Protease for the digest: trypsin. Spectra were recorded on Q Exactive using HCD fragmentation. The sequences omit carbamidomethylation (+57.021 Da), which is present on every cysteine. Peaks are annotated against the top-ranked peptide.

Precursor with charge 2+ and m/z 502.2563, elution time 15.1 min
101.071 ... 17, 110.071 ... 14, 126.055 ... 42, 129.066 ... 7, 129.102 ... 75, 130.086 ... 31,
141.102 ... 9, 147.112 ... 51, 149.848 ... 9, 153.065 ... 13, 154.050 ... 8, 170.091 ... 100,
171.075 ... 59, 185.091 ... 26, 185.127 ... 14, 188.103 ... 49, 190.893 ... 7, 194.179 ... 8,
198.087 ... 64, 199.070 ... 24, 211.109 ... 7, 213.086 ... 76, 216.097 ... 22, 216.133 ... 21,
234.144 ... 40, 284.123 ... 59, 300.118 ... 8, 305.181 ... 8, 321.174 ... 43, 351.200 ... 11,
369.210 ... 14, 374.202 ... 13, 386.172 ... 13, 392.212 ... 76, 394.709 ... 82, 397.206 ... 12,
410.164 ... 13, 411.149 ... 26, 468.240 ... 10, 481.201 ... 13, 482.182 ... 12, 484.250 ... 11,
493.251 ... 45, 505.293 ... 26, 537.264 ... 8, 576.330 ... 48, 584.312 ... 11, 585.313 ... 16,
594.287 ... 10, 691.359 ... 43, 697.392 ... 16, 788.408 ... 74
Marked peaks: 101.071 [a1], 129.102 [y1-H2O], 130.086 [y1-NH3], 147.112 [y1], 185.091 [internal-SP], 185.127 [internal-AI], 188.103 [a2], 198.087 [b2-H2O], 199.070 [b2-NH3], 213.086 [internal-PD], 216.097 [b2], 216.133 [y2-H2O], 234.144 [y2], 284.123 [internal-PDA], 300.118 [internal-SPD], 321.174 [y3], 374.202 [y4-H2O], 392.212 [y4], 394.709 [y8++], 397.206 [internal-PDAI], 410.164 [b4-H2O], 411.149 [b4-NH3], 468.240 [internal-PDAIA], 481.201 [b5-H2O], 482.182 [b5-NH3], 493.251 [parent-H2O++], 505.293 [y5], 576.330 [y6], 594.287 [b6-H2O], 691.359 [y7], 788.408 [y8]
Top hit: QSPDAIASSK
Probability correct: 99%
Modified residues: none
Calculated monoisotopic mass: 1002.4982 Da
Mass error: -0.1 ppm
Bonds covered: 8 of 9
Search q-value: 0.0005
Precursor neutral mass: 1002.498 Da